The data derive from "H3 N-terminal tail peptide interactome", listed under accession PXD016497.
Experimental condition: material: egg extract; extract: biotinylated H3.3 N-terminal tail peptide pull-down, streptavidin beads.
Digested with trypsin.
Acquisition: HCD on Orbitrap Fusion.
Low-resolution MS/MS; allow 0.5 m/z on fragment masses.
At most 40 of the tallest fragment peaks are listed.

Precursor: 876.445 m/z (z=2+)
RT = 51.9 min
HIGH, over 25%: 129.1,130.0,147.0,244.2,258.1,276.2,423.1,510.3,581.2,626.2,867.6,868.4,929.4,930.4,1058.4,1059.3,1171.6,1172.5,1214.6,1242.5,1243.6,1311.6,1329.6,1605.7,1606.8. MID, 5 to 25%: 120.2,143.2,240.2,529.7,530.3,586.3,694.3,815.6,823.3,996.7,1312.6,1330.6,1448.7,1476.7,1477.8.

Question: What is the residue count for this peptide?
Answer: Residues: 16.

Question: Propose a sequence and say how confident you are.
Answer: RGEIGLTSDEIASFEK, probability 99%

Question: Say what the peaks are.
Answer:
147.0,y1
276.2,y2
423.1,y3
510.3,y4
581.2,y5
694.3,y6
823.3,y7
626.2,b6
929.4,b9
1058.4,b10
529.7,b10++
1171.6,b11
586.3,b11++
1242.5,b12
1329.6,b13
1476.7,b14
1605.7,b15
1311.6,b13-H2O
129.1,a1
1214.6,a12
1448.7,a14
867.6,precursor-H2O++
930.4,b9 isotope
1059.3,b10 isotope
1172.5,b11 isotope
1243.6,b12 isotope
1312.6,b13-H2O isotope
1330.6,b13 isotope
1477.8,b14 isotope
1606.8,b15 isotope

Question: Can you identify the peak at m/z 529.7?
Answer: The peak at m/z 529.7 is assigned to b10++, which represents the first 10 residues (RGEIGLTSDE), charge 2+.